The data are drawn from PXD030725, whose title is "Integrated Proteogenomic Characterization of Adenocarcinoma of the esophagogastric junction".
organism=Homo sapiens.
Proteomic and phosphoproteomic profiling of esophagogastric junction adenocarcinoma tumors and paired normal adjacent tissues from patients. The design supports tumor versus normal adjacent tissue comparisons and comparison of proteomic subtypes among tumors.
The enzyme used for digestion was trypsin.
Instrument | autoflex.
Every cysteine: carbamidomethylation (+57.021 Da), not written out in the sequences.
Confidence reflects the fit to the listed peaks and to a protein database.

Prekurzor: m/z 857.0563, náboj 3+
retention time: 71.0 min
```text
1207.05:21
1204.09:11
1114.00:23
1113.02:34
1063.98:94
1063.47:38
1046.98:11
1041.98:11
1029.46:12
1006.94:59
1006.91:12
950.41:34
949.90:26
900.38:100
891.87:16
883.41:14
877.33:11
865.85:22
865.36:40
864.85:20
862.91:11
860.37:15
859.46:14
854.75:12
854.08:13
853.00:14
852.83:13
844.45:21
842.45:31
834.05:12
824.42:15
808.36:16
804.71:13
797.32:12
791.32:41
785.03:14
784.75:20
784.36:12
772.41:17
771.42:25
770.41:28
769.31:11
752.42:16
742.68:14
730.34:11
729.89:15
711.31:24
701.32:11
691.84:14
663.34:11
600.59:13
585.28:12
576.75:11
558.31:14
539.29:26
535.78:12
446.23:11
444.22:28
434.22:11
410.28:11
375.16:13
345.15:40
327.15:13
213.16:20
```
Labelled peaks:
m/z 711.31: y13++
m/z 791.32: y14++
m/z 864.85: y15++
m/z 900.38: y16++
m/z 949.90: y17++
m/z 1006.94: y18++
m/z 1063.47: y19++
m/z 1113.02: y20++
m/z 345.15: b3+
m/z 444.22: b4+
m/z 770.41: b7+
m/z 891.87: y16-NH3++
m/z 327.15: b3-H2O+
m/z 539.29: b5-H2O+
m/z 824.42: b8-NH3+
m/z 865.36: y15++ isotope
m/z 1063.98: y19++ isotope
Best hit: ASWVLNVAFCPDDTHFVSSSSDK 90%
Elemental formula: C113H165N29O38S | Error: -4.7 ppm | Explained intensity: 48% | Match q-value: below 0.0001 | Protein match: Superkiller complex protein 8 (SKIC8, Q9GZS3) | Position in protein: 232-254 | Protein's organism: Homo sapiens | Residues the ladder does not order: A1-W3, P11-K23